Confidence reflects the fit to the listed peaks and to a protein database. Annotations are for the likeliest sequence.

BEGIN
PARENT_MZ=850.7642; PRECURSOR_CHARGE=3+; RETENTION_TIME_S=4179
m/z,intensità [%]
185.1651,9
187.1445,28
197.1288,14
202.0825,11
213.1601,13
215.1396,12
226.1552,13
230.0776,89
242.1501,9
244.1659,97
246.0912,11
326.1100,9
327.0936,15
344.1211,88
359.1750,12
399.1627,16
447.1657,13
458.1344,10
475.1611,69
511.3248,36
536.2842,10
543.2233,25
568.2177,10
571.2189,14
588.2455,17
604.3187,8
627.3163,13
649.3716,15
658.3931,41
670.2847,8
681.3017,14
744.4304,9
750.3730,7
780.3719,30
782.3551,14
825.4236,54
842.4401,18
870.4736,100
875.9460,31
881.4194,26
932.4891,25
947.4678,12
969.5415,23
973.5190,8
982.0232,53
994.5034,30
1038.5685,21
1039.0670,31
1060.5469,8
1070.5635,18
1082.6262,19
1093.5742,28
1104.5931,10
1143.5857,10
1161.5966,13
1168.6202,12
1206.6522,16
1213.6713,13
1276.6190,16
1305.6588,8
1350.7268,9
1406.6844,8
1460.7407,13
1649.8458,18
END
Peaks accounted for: {"IV-CO internal": 185.1651, "LT-CO internal": 187.1445, "VP internal": 197.1288, "a2": 202.0825, "IV internal": 213.1601, "LT internal": 215.1396, "y2-H2O": 226.1552, "b2": 230.0776, "y2": 244.1659, "NM internal": 246.0912, "b3-H2O": 326.1100, "b3-NH3": 327.0936, "b3": 344.1211, "NMI internal": 359.1750, "a4": 447.1657, "b4-NH3": 458.1344, "b4": 475.1611, "y5": 511.3248, "PSDHM internal": 568.2177, "b5-NH3": 571.2189, "b5": 588.2455, "PDFPGL internal": 627.3163, "y6": 658.3931, "b6-NH3": 670.2847, "PSDHML internal": 681.3017, "y15²⁺": 825.4236, "y8": 870.4736, "y16²⁺": 875.9460, "y17²⁺": 932.4891, "y9": 969.5415, "y18-NH3²⁺": 973.5190, "y18²⁺": 982.0232, "y19²⁺": 1038.5685, "y19²⁺ iso1": 1039.0670, "y10": 1082.6262, "y11": 1213.6713, "y12": 1350.7268, "y15": 1649.8458}
Rank 1: NDNMIVLTPSDHMLVPDFPGLPK
Confidence: confident, 99%
Modified residues: none | Theoretical neutral mass: 2549.2658 Da | Backbone bonds with an ion: 15 of 22 | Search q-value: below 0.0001 | Precursor neutral mass: 2549.271 Da

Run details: Source species: Photorhabdus laumondii. Enzyme used for proteolysis: trypsin. The measurements were made on Q Exactive.